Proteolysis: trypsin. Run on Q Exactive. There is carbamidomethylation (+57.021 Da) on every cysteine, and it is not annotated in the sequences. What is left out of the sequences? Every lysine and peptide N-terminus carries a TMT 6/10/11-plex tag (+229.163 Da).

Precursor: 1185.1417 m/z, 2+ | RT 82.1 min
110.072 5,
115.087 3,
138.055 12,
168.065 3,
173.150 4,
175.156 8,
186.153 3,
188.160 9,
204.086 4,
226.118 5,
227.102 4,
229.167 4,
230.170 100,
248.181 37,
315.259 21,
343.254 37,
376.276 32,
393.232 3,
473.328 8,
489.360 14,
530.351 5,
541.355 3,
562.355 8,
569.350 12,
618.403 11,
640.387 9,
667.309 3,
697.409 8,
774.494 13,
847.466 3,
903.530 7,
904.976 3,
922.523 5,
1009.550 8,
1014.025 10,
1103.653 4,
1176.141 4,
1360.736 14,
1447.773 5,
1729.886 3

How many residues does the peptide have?
It has 18 residues.

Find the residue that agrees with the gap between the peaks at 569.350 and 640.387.
Delta = 71.037; match: alanine (A) (residue mass 71.037).

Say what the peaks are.
226.12: int PQ; 227.10: int PE; 230.17: intact tag; 315.26: a1; 343.25: b1; 376.28: y1; 489.36: y2; 541.36: a3; 569.35: b3; 618.40: y3; 640.39: b4; 697.41: b5; 774.49: y5; 903.53: y6; 922.52: b7; 1009.55: b8; 1014.03: y17^2; 1103.65: y8; 1176.14: parent-18^2; 1360.74: y10; 1447.77: y11; 1729.89: y14

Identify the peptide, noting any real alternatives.
LPEAGPQSPCSLEGVEIK
Chance of being right: 99%
Also possible: none

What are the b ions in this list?
b1, b3, b4, b5, b7 and b8.

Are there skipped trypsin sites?
The peptide contains none.